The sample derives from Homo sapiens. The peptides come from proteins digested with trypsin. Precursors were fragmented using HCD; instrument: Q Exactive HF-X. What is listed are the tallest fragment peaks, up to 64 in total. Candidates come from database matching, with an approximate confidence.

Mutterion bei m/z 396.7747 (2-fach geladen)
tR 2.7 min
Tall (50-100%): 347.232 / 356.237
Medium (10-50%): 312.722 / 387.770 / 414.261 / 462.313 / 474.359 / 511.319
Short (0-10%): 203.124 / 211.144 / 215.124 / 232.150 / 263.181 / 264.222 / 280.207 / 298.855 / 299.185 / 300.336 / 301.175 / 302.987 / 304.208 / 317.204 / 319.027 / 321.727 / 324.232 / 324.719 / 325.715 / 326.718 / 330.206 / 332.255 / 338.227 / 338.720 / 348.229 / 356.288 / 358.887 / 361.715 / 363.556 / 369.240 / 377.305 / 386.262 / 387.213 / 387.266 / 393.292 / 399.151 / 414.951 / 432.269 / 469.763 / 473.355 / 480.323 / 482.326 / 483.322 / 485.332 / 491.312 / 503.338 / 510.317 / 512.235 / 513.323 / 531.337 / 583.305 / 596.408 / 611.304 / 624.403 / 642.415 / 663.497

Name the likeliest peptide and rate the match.
* EGK(+4.03)PLLK(+4.03), 99%

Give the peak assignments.
y2	264.222
y3	377.305
y4	474.359
y6	663.497
y6++	332.255
b6	642.415
b3-H2O	301.175
b5-H2O	511.319
b6-H2O	624.403
precursor-H2O++	387.770

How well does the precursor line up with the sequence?
m/z calculated: 396.7751. Resulting error: -1.0 ppm.

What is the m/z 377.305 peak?
m/z 377.305 is labelled y3, which refers to the last 3 residues (LLK), charge 1+.